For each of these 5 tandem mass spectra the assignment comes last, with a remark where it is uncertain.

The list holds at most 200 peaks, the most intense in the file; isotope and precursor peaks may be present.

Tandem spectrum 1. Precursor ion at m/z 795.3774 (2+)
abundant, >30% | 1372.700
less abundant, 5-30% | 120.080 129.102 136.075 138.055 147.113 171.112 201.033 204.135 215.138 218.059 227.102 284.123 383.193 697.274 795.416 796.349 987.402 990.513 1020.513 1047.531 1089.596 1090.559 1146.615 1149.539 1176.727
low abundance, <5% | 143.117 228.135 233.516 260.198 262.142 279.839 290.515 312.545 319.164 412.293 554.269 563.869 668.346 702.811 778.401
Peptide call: GC(cam)PEVSSQALED(cam)LK
Estimated probability: 0.15
Lower-ranked matches: GC(cam)PEVSSQALE(cam)DLK - 0.10; GC(cam)PE(cam)VSSQALEDLK - 0.10
Too few site-determining ions to place the modification firmly.
Annotation (top candidate):
y1: 147.113
y2: 260.198
y9: 1047.531
y10: 1146.615
y12: 1372.700
b2: 218.059
y1-H2O: 129.102

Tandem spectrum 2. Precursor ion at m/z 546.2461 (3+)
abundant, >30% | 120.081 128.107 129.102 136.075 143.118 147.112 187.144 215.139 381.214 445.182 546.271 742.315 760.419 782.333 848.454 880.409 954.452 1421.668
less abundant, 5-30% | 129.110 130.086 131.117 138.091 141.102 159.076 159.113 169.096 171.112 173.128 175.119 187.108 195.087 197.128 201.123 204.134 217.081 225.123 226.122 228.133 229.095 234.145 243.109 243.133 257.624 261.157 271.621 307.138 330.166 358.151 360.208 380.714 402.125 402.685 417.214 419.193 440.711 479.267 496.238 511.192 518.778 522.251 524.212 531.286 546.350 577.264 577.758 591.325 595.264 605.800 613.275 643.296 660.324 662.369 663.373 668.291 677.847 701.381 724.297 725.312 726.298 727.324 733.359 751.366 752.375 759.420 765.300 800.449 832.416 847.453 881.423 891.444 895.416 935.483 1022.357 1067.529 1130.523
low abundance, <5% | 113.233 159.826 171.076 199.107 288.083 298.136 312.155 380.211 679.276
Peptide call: GHYSPAEIND(cam)DFSK
Estimated probability: 0.70
Annotation:
y1: 147.112
y2: 234.145
y3: 381.214
y4: 496.238
y5: 668.291
y6: 782.333
y7: 895.416
b2: 195.087
b3: 358.151
b4: 445.182
b5^2: 271.621
b6: 613.275
b6^2: 307.138
b7: 742.315
y1-H2O: 129.102
y1-NH3: 130.086
y6-NH3: 765.300
b6-H2O: 595.264
b6-H2O^2: 298.136
b7-H2O: 724.297
b8-H2O^2: 419.193
ND(cam)D internal: 402.125
immonium F: 120.081
immonium Y: 136.075

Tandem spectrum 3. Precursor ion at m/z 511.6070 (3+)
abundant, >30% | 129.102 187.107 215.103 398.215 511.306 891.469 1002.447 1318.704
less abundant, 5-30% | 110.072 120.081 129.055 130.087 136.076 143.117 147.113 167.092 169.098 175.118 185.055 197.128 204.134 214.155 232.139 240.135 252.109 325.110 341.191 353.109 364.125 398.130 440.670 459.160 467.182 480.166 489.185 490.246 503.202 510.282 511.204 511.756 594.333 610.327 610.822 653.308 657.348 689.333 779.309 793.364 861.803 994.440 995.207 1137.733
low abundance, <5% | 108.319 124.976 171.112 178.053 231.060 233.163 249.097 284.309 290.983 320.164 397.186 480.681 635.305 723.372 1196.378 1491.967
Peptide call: DVVAEKPAEPVH(cam)GK
Estimated probability: 0.70
Annotation:
y1: 147.113
y2: 204.134
y3: 398.215
y5: 594.333
y6: 723.372
y8: 891.469
y11^2: 610.327
y12: 1318.704
b2: 215.103
y1-H2O: 129.102
y1-NH3: 130.087
a2: 187.107
immonium H: 110.072

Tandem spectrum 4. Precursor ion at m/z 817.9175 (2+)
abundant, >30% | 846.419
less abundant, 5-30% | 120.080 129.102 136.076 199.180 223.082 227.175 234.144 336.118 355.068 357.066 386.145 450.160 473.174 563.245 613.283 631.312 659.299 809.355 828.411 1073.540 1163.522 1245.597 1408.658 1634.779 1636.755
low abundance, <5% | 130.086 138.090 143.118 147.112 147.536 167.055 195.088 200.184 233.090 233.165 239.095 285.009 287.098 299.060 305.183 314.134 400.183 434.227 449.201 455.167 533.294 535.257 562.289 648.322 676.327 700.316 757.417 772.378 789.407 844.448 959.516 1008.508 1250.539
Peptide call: IIYD(cam)NIPTDVEASK
Estimated probability: 0.90
PTMs: carbamidomethylation on D4
Calculated monoisotopic mass: 1633.8199 Da
Error: +0.3 ppm
Share of listed intensity explained: 70%
Source protein: Xaa-Pro aminopeptidase (SAMN05444388_103261, A0A1M5KY96)
Residues: 153-166
Stretches of unproven order: P7-T8
Annotation:
y1: 147.112
y2: 234.144
y3: 305.183
y4: 434.227
y5: 533.294
y6: 648.322
y8: 846.419
y9: 959.516
y10: 1073.540
y11: 1245.597
y12: 1408.658
b2: 227.175
b4: 562.289
b5: 676.327
b6: 789.407
y1-H2O: 129.102
y1-NH3: 130.086
y8-H2O: 828.411
b5-NH3: 659.299
b6-NH3: 772.378
a2: 199.180
D(cam)N internal: 287.098
PTD internal: 314.134
YD(cam) internal: 336.118
D(cam)NI internal: 400.183
IYD(cam) internal: 449.201
YD(cam)N internal: 450.160
IYD(cam)N internal: 563.245
PTDVEA internal: 613.283
immonium Y: 136.076
a2 iso1: 200.184

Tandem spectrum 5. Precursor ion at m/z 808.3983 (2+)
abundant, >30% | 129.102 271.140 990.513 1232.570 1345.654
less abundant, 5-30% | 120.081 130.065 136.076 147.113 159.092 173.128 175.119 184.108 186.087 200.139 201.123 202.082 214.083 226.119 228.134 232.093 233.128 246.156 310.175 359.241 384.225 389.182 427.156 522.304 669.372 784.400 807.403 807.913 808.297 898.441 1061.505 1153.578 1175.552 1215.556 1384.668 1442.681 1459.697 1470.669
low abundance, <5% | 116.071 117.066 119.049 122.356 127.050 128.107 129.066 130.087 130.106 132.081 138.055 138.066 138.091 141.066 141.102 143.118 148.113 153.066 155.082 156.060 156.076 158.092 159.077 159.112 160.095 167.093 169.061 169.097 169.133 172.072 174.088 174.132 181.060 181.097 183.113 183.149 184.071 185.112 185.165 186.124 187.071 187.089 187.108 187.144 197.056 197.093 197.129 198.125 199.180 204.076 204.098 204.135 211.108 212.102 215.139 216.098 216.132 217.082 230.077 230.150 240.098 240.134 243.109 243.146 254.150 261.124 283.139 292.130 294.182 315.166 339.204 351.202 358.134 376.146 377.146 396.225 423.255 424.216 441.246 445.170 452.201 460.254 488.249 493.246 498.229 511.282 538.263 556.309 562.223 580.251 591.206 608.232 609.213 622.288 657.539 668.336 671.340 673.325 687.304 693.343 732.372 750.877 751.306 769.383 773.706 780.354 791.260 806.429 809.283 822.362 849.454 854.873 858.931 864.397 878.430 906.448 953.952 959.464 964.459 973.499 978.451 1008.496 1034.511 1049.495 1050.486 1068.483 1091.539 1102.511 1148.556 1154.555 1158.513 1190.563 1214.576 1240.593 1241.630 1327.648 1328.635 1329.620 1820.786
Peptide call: (cam)-VNLGNYNDFYIAR
Estimated probability: 0.80
Annotation:
y1: 175.119
y2: 246.156
y3: 359.241
y4: 522.304
y5: 669.372
y6: 784.400
y7: 898.441
y8: 1061.505
y9: 1175.552
y10: 1232.570
y11: 1345.654
y11^2: 673.325
y12: 1459.697
b2: 271.140
b3: 384.225
b4: 441.246
y1-NH3: 158.092
y9-NH3: 1158.513
y11-H2O: 1327.648
y11-NH3: 1328.635
y12-NH3: 1442.681
b4-NH3: 424.216
b5-NH3: 538.263
a1: 129.102
a2: 243.146
GN internal: 172.072
NL-CO internal: 200.139
ND-CO internal: 202.082
NL internal: 228.134
ND internal: 230.077
NDF internal: 377.146
immonium F: 120.081
immonium Y: 136.076
a1 iso1: 130.106

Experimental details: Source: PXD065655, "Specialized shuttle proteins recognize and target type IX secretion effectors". The sample was obtained from Flavobacterium johnsoniae. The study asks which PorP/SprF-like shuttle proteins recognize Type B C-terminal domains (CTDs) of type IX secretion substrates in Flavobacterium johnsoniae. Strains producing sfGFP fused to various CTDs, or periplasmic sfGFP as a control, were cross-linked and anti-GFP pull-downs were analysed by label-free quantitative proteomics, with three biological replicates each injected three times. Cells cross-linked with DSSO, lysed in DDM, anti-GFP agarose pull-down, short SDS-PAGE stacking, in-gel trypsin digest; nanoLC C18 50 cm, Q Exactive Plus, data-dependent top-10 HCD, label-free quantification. Digestion was done with trypsin. Analysis was carried out on Q Exactive Plus. Processing: isotope clusters collapsed and converted to charge 1; other peaks left as measured.